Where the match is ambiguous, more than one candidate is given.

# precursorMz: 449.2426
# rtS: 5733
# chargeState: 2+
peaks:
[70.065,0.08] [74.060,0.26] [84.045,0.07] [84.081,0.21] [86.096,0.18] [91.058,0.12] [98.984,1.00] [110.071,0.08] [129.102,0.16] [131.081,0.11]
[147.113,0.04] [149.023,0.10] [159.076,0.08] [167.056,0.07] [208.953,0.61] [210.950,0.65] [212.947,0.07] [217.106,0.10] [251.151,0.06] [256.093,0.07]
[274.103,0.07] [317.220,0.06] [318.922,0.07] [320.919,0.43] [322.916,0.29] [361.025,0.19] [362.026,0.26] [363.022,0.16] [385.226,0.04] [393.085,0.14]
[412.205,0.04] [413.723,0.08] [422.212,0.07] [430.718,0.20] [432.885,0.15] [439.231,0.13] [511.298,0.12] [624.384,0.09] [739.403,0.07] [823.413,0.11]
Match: ASDLGH[Carbamidomethyl]LK
Match confidence: 30%
Could also be: another sequence or form [70%]
Observed mass: 896.471 Da
Annotation: 84.081 Imm-K-NH3, 86.096 Imm-L/I, 110.071 Imm-H, 129.102 y1-H2O, 131.081 a2, 147.113 y1, 159.076 b2, 256.093 b3-H2O, 274.103 b3, 413.723 y7++, 511.298 y4, 624.384 y5, 739.403 y6

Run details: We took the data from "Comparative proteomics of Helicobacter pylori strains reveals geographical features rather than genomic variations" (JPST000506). Experimental condition: organism: Helicobacter pylori. Peptides were generated by digestion with trypsin.